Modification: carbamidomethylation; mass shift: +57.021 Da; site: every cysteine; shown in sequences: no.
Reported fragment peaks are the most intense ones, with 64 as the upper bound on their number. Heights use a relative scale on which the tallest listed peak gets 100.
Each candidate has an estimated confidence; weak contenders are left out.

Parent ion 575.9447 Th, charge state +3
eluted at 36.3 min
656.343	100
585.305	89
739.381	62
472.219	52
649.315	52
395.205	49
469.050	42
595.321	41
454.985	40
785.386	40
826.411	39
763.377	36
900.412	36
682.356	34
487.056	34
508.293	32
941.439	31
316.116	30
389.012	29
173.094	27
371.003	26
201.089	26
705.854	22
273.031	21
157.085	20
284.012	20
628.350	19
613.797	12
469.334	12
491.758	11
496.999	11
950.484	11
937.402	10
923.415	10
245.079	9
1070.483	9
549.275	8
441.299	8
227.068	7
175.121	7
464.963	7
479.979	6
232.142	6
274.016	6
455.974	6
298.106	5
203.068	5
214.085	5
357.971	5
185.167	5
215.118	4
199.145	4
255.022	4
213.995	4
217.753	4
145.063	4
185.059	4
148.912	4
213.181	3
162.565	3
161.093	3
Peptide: RAEDLAEDSGSSLYGR
ID confidence: very strong
Alternatives: n/a
Modifications: none | Theoretical neutral mass: 1724.7966 Da | Share of listed intensity explained: 60% | Source protein: Protein APCDD1 (APCDD1, Q8J025) | Measured neutral mass: 1724.812 Da
Peak annotations: {"175.121": "y1+ +R", "232.142": "y2+ +G", "395.205": "y3+ +Y", "508.293": "y4+ +L", "595.321": "y5+ +S", "682.356": "y6+ +S", "739.381": "y7+ +G", "826.411": "y8+ +S", "941.439": "y9+ +D", "1070.483": "y10+ +E", "472.219": "b4+", "585.305": "b5+ +L", "656.343": "b6+ +A", "785.386": "b7+ +E", "900.412": "b8+ +D", "215.118": "y2-NH3+", "628.350": "a6+", "145.063": "int. SG", "173.094": "int. AE-CO", "185.059": "int. DS-H2O", "201.089": "int. AE", "203.068": "int. DS", "227.068": "int. ED-H2O", "245.079": "int. ED", "298.106": "int. AED-H2O", "316.116": "int. AED"}

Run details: This one is from Homo sapiens. Fragmentation was carried out by HCD.